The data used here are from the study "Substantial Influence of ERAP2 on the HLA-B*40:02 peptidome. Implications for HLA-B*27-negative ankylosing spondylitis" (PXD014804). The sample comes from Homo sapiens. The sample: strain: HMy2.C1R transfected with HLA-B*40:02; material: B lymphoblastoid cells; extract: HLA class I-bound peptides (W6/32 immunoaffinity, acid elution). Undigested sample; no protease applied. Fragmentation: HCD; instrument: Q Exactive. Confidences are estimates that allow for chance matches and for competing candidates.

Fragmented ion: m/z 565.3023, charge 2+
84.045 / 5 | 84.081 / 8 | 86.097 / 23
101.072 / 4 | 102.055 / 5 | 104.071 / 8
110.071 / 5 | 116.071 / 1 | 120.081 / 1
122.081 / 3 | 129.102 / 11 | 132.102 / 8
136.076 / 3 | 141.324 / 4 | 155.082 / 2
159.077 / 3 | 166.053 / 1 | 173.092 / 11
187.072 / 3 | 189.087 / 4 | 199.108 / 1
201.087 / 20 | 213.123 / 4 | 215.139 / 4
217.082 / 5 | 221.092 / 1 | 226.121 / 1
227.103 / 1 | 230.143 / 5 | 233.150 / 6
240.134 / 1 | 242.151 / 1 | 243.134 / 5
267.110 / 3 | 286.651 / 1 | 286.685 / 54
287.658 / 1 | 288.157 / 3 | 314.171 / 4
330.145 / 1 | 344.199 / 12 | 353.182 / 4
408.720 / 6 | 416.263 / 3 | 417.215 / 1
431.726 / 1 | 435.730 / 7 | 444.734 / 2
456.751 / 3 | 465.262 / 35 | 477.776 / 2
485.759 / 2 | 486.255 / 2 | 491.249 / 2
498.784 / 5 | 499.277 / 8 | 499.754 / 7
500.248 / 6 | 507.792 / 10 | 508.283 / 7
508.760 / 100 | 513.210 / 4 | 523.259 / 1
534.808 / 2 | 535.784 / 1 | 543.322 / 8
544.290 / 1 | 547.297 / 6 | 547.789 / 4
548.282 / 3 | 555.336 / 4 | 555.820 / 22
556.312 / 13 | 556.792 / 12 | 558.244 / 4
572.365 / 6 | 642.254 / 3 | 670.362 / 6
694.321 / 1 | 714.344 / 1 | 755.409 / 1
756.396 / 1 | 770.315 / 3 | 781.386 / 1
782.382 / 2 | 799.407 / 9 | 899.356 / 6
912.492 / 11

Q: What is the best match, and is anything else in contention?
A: AELEDRRQL
Confidence in the match: secure

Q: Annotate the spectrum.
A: 132.102 (y1); 416.263 (y3); 572.365 (y4); 286.685 (y4^2+); 344.199 (y5^2+); 408.720 (y6^2+); 465.262 (y7^2+); 201.087 (b2); 314.171 (b3); 558.244 (b5); 714.344 (b6); 499.754 (b8^2+); 242.151 (y2-18); 243.134 (y2-17); 555.336 (y4-17); 670.362 (y5-17); 799.407 (y6-17); 912.492 (y7-17); 456.751 (y7-17^2+); 173.092 (a2); 556.792 (precursor-17^2+); 84.045 (Imm-E-18); 86.097 (Imm-L/I); 101.072 (Imm-Q); 102.055 (Imm-E)

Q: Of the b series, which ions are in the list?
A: b2, b3, b5, b6 and b8.

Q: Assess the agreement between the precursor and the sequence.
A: Calculation gives m/z 565.3016, hence an error of +1.2 ppm.